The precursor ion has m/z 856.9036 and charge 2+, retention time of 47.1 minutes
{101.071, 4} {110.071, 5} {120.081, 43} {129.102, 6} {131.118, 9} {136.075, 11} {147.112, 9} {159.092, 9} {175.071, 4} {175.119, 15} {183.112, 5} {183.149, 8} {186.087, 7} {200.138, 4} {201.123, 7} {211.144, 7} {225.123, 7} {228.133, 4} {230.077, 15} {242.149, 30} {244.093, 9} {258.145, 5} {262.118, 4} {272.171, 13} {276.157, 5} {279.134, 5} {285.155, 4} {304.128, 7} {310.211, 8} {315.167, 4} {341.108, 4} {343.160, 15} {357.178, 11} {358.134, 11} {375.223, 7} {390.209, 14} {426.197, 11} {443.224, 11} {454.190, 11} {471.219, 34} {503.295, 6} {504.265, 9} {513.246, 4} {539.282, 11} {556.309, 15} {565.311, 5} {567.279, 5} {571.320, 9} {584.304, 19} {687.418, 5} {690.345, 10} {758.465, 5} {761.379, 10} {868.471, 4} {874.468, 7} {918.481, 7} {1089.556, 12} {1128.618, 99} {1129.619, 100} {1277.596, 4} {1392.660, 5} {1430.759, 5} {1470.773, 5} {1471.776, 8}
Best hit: SSFNGMSQLAWEVEK
Assignment confidence: 0.99
Formula: C75H113N19O25S | Theoretical neutral mass: 1711.7876 Da | Intensity explained: 19% | Bonds covered: 9 of 14 | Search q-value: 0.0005 | Order not fixed by the main ion series: F3-M6, S7-Q8
Matched peaks:
mz,ion
101.071,immonium Q
120.081,immonium F
129.102,y1-H2O
147.112,y1
159.092,immonium W
175.071,b2
258.145,y2-H2O
276.157,y2
304.128,b3-H2O
375.223,y3
504.265,y4
690.345,y5
761.379,y6
874.468,y7
1089.556,y9
Apparently also in the isolation window: IQDNIPIC(+57.02)AAIISQR/2 at m/z 856.47, with y1 175.119, b2 242.149, b3 357.178, y3 390.209, b4 471.219, y4 503.295, b5 584.304, y6 687.418, y8 918.481, y10 1128.618, y13 1470.773

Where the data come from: The biological source of the sample is Arabidopsis thaliana. Experimental condition: material: anthers; time: flower stage 12-15; genotype: QQS overexpression (35S:QQS-Flag); extract: anti-FLAG immunoprecipitation. The digest was prepared with trypsin. Data were collected with HCD fragmentation on LTQ.